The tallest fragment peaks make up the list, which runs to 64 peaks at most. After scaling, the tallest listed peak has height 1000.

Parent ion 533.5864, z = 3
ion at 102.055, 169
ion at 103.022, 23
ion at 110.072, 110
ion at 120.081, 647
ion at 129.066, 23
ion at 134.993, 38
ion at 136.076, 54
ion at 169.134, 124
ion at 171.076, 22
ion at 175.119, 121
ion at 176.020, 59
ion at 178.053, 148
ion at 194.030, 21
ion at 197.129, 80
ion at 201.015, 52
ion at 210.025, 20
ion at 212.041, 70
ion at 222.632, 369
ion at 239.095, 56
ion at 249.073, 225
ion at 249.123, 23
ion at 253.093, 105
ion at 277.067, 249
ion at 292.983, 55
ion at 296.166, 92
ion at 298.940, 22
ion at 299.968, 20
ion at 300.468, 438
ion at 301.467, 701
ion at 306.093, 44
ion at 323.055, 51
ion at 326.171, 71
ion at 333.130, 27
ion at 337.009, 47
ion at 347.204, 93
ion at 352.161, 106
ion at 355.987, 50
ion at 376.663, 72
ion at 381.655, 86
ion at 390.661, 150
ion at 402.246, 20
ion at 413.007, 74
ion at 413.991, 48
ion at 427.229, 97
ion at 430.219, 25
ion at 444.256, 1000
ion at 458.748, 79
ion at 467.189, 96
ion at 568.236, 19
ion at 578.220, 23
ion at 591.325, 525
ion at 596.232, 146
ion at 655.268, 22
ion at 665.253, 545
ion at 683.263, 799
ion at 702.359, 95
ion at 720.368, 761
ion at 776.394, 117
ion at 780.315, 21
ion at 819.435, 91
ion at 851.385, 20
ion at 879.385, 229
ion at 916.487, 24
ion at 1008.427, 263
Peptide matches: {"N(+0.98)HVDESPVEFPATR": "confident"}
PTMs: deamidation on N1
Calculated monoisotopic mass: 1597.7373 Da
Error: +0.1 ppm
Cleavages seen: 11 of 13
From protein: DNA (cytosine-5)-methyltransferase 3B (DNMT3B, Q9UBC3)
Protein positions: 131-144
Measured neutral mass: 1597.737 Da
Residues the ladder does not order: N1-H2, A12-T13
Assignments:
E immonium: 102.06
H immonium: 110.07
F immonium: 120.08
int PV-CO: 169.13
y1: 175.12
int PV: 197.13
y4++: 222.63
b2: 253.09
y5++: 296.17
int PVE: 326.17
b6-H2O++: 333.13
y3: 347.20
b3: 352.16
b7-H2O++: 381.66
b7++: 390.66
y4-NH3: 427.23
y4: 444.26
y8++: 458.75
b4: 467.19
a5: 568.24
b5-H2O: 578.22
y5: 591.33
b5: 596.23
a6: 655.27
b6-H2O: 665.25
b6: 683.26
y6-H2O: 702.36
y6: 720.37
b7: 780.32
y7: 819.44
a8: 851.39
b8: 879.39
y8: 916.49
b9: 1008.43

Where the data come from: The sample was prepared from Homo sapiens. U2OS cells expressing lysine-deficient tagged SUMO; SUMO conjugates purified, digested, SUMO-modified peptides enriched and analysed unfractionated and in fractions by nanoLC-MS/MS on a Q Exactive HF. Conditions of this sample: strain: U2OS; material: cells; method: Q Exactive HF; fraction: F1. Digestion of the proteins employed trypsin. Ions fragmented via HCD.